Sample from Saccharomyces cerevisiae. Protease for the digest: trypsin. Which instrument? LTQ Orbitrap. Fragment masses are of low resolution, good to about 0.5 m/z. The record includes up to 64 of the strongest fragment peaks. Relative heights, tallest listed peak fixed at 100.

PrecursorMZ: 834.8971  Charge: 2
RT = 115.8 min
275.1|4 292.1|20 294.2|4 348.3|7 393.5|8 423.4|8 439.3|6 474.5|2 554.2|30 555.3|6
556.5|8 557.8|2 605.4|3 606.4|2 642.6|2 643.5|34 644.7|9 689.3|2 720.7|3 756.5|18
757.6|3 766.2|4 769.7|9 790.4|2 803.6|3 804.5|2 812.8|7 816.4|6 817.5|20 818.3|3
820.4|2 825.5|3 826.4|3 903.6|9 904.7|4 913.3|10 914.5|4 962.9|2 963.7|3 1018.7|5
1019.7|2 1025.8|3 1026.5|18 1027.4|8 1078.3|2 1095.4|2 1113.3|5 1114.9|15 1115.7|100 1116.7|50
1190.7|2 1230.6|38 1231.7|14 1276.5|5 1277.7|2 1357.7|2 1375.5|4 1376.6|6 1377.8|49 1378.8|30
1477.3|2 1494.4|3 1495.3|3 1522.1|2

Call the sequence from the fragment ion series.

In neutral form, the 2+ precursor at m/z 834.8971 has a mass of 1667.780 Da.

The y series is read from the C-terminus and starts from water plus a proton (19.018):
y2 294.2: +275.2 = perhaps C(+57.02) + D, or F + K/Q, or K/Q + M(+15.99) (order unknown)
y3 393.5: +99.3 = V
y4 556.5: +163.0 = Y
y5 643.5: +87.0 = S
y6 756.5: +113.0 = L/I
y7 903.6: +147.1 = F
y8 1018.7: +115.1 = D
y9 1115.7: +97.0 = P
y10 1230.6: +114.9 = D
y11 1377.8: +147.2 = F
Gap from the last y ion to MH+: 291.0 = perhaps C(+57.02) + M, or K/Q + Y (order unknown)

b ions read from the N-terminal end; the starting point is a proton (1.007):
b2 292.1: +291.1 = perhaps C(+57.02) + M, or K/Q + Y (order unknown)
b3 439.3: +147.2 = F
b4 554.2: +114.9 = D
b6 766.2: +212.0 = perhaps D + P, or L/I + V (order unknown)
b7 913.3: +147.1 = F
b8 1026.5: +113.2 = L/I
b10 1276.5: +250.0 = perhaps H + L/I, or S + Y (order unknown)
Step from the final b ion to the whole peptide (MH+ - H2O): 374.3 = a gap that this step does not resolve

These singly charged ions give only part of the sequence: <gap 291.1>FDPDFLSYV<gap 275.2>. I and L are not distinguished.

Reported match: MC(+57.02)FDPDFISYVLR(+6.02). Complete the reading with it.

The gap of 291.1 is MC(+57.02), calculated 291.071.
The gap of 275.2 is LR(+6.02), calculated 275.205.
Calculated mass 1667.778 Da; observed 1667.780 Da.

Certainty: near certain
Identified fragments: 1115.7: y9, 1116.7: y9+i, 1377.8: y11, 1230.6: y10, 643.5: y5, 554.2: b4, 1378.8: y11+i, 292.1: b2, 756.5: y6, 1026.5: b8, 1231.7: y10+i, 913.3: b7, 769.7: y12^2, 644.7: y5+i, 903.6: y7, 393.5: y3, 1027.4: b8+i, 556.5: y4, 439.3: b3, 555.3: b4+i, 1276.5: b10, 1018.7: y8, 275.1: b2-NH3, 914.5: b7+i, 294.2: y2, 766.2: b6, 904.7: y7+i, 757.6: y6+i, 1019.7: y8+i, 1277.7: b10+i, 1357.7: b11-H2O